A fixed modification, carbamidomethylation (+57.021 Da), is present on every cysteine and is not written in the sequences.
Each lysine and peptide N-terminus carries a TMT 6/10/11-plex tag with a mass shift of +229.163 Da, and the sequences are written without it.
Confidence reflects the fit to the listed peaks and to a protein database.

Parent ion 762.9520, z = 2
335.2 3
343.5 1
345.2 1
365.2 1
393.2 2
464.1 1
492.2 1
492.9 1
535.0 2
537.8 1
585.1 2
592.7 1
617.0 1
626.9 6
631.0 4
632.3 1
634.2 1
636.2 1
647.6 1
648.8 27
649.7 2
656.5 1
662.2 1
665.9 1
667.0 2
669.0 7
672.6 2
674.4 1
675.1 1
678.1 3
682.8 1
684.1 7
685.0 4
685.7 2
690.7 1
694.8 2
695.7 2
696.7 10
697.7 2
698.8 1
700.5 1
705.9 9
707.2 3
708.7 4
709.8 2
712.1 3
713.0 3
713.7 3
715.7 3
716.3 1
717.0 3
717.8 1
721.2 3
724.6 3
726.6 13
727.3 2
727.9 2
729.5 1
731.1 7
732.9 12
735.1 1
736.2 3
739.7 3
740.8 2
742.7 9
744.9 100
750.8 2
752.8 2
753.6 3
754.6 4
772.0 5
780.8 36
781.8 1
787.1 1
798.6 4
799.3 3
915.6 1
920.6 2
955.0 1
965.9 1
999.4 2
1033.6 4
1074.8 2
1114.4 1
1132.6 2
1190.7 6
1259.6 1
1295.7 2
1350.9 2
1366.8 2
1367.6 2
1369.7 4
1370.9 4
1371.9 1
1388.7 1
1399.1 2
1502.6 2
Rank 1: none found

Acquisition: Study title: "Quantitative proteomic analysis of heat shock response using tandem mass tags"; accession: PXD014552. Sample source (organism): Saccharomyces cerevisiae. Sample details: run type: fraction series; method: TMT 2-plex, multinotch SPS-MS3, Orbitrap Fusion; fraction: super-fraction 2. Fragment tolerance: 0.5 m/z.